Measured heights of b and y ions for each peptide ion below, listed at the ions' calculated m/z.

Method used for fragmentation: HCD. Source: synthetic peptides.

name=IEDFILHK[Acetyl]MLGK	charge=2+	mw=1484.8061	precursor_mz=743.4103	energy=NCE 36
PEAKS
#1 147.113;22 (y1)
#2 204.134;63 (y2)
#3 243.134;53 (b2)
#4 317.218;32 (y3)
#5 358.161;100 (b3)
#6 378.215;8 (y6(2+))
#7 434.757;10 (y7(2+))
#8 448.259;30 (y4)
#9 491.299;6 (y8(2+))
#10 505.229;31 (b4)
#11 519.785;2 (b8(2+))
#12 564.834;10 (y9(2+))
#13 618.364;60 (y5)
#14 622.347;11 (y10(2+))
#15 686.868;11 (y11(2+))
#16 755.423;85 (y6)
#17 868.507;79 (y7)
#18 981.591;28 (y8)
#19 1038.562;26 (b8)
#20 1128.660;14 (y9)
#21 1169.602;17 (b9)
#22 1243.687;26 (y10)
#23 1282.686;6 (b10)
#24 1372.729;10 (y11)

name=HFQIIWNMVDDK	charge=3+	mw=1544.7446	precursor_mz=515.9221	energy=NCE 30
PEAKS
#1 147.113;30 (y1)
#2 262.140;30 (y2)
#3 285.135;19 (b2)
#4 377.167;22 (y3)
#5 413.193;39 (b3)
#6 476.235;25 (y4)
#7 526.277;100 (b4)
#8 607.276;26 (y5)
#9 639.361;52 (b5)
#10 721.319;41 (y6)
#11 825.441;9 (b6)
#12 907.398;44 (y7)
#13 939.484;10 (b7)

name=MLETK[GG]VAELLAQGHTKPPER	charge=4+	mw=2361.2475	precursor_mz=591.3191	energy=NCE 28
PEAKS
#1 175.119;6 (y1)
#2 245.132;25 (b2)
#3 374.174;8 (b3)
#4 411.895;5 (y11(3+))
#5 444.236;3 (b7(2+))
#6 449.589;4 (y12(3+))
#7 461.249;13 (y8(2+))
#8 475.222;3 (b4)
#9 498.267;23 (y4)
#10 508.758;7 (b8(2+))
#11 516.283;11 (y14(3+))
#12 525.278;23 (y9(2+))
#13 560.797;100 (y10(2+))
#14 565.300;7 (b9(2+))
#15 617.339;99 (y11(2+))
#16 626.362;8 (y5)
#17 630.018;12 (y16(3+))
#18 663.701;16 (y17(3+))
#19 673.881;58 (y12(2+))
#20 706.715;31 (y18(3+))
#21 717.360;9 (b5)
#22 721.390;5 (b12(2+))
#23 727.410;8 (y6)
#24 738.402;62 (y13(2+))
#25 744.410;36 (y19(3+))
#26 773.920;64 (y14(2+))
#27 816.428;8 (b6)
#28 818.430;5 (b14(2+))
#29 823.455;24 (y15(2+))
#30 887.466;10 (b7)
#31 921.490;6 (y8)
#32 944.524;15 (y16(2+))
#33 1016.508;15 (b8)
#34 1129.592;11 (b9)

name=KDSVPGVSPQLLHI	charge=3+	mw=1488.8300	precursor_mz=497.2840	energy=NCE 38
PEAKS
#1 132.102;4 (y1)
#2 244.129;34 (b2)
#3 264.145;2 (b5(2+))
#4 269.161;100 (y2)
#5 292.656;2 (b6(2+))
#6 331.161;7 (b3)
#7 342.190;3 (b7(2+))
#8 360.724;47 (y6(2+))
#9 382.245;27 (y3)
#10 385.706;3 (b8(2+))
#11 404.240;4 (y7(2+))
#12 430.230;28 (b4)
#13 495.329;21 (y4)
#14 527.282;2 (b5)
#15 584.304;70 (b6)
#16 623.388;13 (y5)
#17 683.372;23 (b7)
#18 720.440;32 (y6)
#19 770.404;3 (b8)
#20 807.472;9 (y7)